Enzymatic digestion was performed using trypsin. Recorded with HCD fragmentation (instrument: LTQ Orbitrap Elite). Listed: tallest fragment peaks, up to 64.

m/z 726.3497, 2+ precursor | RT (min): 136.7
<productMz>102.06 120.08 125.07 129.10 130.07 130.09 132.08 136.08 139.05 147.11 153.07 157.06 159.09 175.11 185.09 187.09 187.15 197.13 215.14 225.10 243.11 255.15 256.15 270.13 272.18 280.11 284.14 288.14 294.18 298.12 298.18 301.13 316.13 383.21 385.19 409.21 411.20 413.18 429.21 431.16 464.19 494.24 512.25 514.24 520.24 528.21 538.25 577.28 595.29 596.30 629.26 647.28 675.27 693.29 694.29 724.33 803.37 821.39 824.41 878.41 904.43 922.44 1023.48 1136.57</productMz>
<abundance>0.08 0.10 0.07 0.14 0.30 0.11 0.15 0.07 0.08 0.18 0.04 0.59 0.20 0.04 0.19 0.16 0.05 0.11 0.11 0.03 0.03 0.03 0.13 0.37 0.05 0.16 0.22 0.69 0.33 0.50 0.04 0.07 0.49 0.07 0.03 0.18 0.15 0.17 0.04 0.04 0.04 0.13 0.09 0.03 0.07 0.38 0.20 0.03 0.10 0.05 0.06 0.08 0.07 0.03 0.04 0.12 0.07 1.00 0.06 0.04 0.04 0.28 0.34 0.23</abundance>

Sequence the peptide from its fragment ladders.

Precursor m/z 726.3497 at 2+ works out to 1450.685 Da neutral mass.

y series, reading in from the C-terminus, initial value water plus a proton (19.018):
y1 147.11: +128.09 = K
y2 294.18: +147.07 = F
y3 409.21: +115.03 = D
y4 538.25: +129.04 = E
y5 724.33: +186.08 = W
y6 821.39: +97.06 = P
y7 922.44: +101.05 = T
y8 1023.48: +101.04 = T
y9 1136.57: +113.09 = L/I
Subtract the last y ion from the whole peptide (MH+): 315.12 = possibly E + W

In the b series, reading runs from the N-terminus and begins at a proton (1.007):
b2 316.13: +315.12 = possibly E + W
b3 429.21: +113.08 = L/I

The steps fix [gap 315.12]LTTPWEDFK, where a mass stands for residues that they leave open. Each L may be isoleucine.

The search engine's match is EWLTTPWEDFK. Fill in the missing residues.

EW weighs 315.122, for the gap of 315.12.
Its calculated mass is 1450.677 Da, and the precursor gives 1450.685.

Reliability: confident
Assigned peaks: [(102.06, "a1"), (120.08, "immonium F"), (129.10, "y1-H2O"), (130.09, "y1-NH3"), (147.11, "y1"), (159.09, "immonium W"), (187.15, "internal LT-CO"), (197.13, "internal LT-H2O"), (215.14, "internal LT"), (256.15, "internal PW-CO"), (284.14, "internal PW"), (288.14, "a2"), (294.18, "y2"), (298.12, "b2-H2O"), (316.13, "b2"), (385.19, "internal TPW"), (409.21, "y3"), (413.18, "internal PWE"), (429.21, "b3"), (431.16, "internal WED"), (520.24, "y4-H2O"), (528.21, "internal PWED"), (538.25, "y4"), (724.33, "y5"), (803.37, "y6-H2O"), (821.39, "y6"), (904.43, "y7-H2O"), (922.44, "y7"), (1023.48, "y8"), (1136.57, "y9")]